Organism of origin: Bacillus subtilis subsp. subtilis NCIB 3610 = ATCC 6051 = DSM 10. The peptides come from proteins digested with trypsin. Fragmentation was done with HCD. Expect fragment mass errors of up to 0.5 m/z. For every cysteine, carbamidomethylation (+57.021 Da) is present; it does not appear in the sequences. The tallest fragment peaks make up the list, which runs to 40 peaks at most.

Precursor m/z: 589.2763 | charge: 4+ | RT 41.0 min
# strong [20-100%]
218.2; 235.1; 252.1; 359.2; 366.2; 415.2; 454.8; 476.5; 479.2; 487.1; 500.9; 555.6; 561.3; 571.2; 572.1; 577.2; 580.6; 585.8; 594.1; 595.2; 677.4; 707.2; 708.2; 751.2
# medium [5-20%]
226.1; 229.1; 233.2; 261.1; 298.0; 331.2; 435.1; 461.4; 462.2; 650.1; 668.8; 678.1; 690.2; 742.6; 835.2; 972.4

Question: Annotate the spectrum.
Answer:
mz,ion
218.2,y2 +AK
331.2,y3 +I
835.2,y8
972.4,y9 +H
555.6,y10²⁺ +H
677.4,y12²⁺ +ED
751.2,y13²⁺ +F
252.1,b2 +NH
366.2,b3 +N
479.2,b4 +I
594.1,b5 +D
298.0,b5²⁺
707.2,b6 +L
235.1,b2-NH3
577.2,b5-NH3
690.2,b6-NH3
595.2,b5 13C
708.2,b6 13C

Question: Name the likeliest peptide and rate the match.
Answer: NHNIDLFFEDHHGNAMMIAK
Confidence: near certain

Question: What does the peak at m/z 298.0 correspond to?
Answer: m/z 298.0 is b5²⁺: the first 5 residues (NHNID), charge 2+.

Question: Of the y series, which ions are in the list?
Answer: y2, y3, y8, y9, y10, y12 and y13.

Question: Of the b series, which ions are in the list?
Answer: b2, b3, b4, b5 and b6.